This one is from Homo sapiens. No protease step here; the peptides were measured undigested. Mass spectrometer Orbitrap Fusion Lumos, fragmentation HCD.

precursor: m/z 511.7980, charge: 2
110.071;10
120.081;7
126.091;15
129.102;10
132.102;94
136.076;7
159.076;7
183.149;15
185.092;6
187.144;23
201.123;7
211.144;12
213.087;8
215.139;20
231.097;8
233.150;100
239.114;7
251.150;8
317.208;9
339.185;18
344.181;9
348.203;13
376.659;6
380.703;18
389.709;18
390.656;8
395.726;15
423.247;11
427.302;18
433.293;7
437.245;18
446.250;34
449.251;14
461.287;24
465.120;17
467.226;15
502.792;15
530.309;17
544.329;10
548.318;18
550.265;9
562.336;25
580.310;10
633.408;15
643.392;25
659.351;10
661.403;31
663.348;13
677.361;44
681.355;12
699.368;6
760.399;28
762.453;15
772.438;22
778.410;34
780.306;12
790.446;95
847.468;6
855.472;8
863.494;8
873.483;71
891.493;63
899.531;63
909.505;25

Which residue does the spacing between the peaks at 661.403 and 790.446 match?
Taking the difference yields 129.043, in agreement with glutamate (E), residue mass 129.043.

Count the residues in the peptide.
9 residues.

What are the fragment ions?
| m/z | ion |
|---|---|
| 132.102 | y1 |
| 233.150 | y2 |
| 699.368 | y6 |
| 909.505 | y8 |
| 211.144 | b2 |
| 461.287 | b4 |
| 562.336 | b5 |
| 661.403 | b6 |
| 790.446 | b7 |
| 395.726 | b7^2 |
| 891.493 | b8 |
| 446.250 | b8^2 |
| 215.139 | y2-H2O |
| 344.181 | y3-H2O |
| 681.355 | y6-H2O |
| 544.329 | b5-H2O |
| 643.392 | b6-H2O |
| 772.438 | b7-H2O |
| 873.483 | b8-H2O |
| 437.245 | b8-H2O^2 |
| 183.149 | a2 |
| 433.293 | a4 |
| 633.408 | a6 |
| 762.453 | a7 |
| 863.494 | a8 |
| 502.792 | p-H2O^2 |
| 201.123 | int TV |
| 213.087 | int ET-H2O |
| 231.097 | int ET |
| 239.114 | int HT |
| 251.150 | int IH |
| 348.203 | int PIH |
| 449.251 | int PIHT |
| 467.226 | int HTVE |
| 548.318 | int PIHTV |
| 677.361 | int PIHTVE |
| 110.071 | Imm-H |

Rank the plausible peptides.
LPIHTVETI
Estimated confidence: secure, 99%

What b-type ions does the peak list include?
b2, b4, b5, b6, b7 and b8.